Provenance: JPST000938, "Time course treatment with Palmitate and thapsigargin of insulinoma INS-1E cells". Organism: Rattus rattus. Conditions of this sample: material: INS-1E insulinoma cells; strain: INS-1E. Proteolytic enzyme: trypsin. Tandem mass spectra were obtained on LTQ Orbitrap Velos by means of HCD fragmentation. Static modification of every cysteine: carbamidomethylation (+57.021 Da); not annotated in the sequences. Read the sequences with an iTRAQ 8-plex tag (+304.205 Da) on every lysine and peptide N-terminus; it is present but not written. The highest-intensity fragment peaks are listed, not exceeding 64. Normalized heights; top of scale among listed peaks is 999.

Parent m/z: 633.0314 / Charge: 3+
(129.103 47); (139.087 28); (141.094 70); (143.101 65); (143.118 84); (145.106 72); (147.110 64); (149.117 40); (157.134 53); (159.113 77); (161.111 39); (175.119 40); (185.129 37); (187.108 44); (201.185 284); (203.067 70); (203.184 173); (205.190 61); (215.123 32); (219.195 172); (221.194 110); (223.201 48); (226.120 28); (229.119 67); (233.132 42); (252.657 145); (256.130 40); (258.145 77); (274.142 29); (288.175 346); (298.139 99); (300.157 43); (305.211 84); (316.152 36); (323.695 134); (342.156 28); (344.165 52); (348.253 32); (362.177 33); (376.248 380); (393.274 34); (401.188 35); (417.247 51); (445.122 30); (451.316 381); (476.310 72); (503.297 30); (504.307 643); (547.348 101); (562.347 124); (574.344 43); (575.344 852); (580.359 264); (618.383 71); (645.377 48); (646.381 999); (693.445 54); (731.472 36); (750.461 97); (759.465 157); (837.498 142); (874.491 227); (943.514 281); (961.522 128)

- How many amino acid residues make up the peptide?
  The peptide is 13 residues long.

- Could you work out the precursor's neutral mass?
  1896.072 Da; that is (m/z − 1.00728) times 3.

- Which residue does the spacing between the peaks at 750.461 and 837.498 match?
  The two peaks differ by 87.037; this matches serine (S), residue mass 87.032.

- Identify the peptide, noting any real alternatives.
  AQAALDSVSGLEK (firm, 99%)

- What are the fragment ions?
  157.134	AL-CO internal
159.113	SV-CO internal
185.129	AL internal
187.108	SV internal
203.067	DS internal
229.119	LD internal
256.130	SVS-H2O internal
258.145	SGL internal
274.142	SVS internal
298.139	LDS-H2O internal
300.157	ALD internal
305.211	tag ion
316.152	LDS internal
348.253	a1+
376.248	b1+
451.316	y1+
476.310	a2+
503.297	y7-H2O++
504.307	b2+
547.348	a3+
562.347	y2-H2O+
575.344	b3+
580.359	y2+
618.383	a4+
646.381	b4+
693.445	y3+
731.472	a5+
750.461	y4+
759.465	b5+
837.498	y5+
874.491	b6+
943.514	b7-H2O+
961.522	b7+

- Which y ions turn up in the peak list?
  y1, y2, y3, y4 and y5.

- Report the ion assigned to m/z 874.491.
  m/z 874.491 is assigned as b6+, that is, the first 6 residues (AQAALD), charge 1+.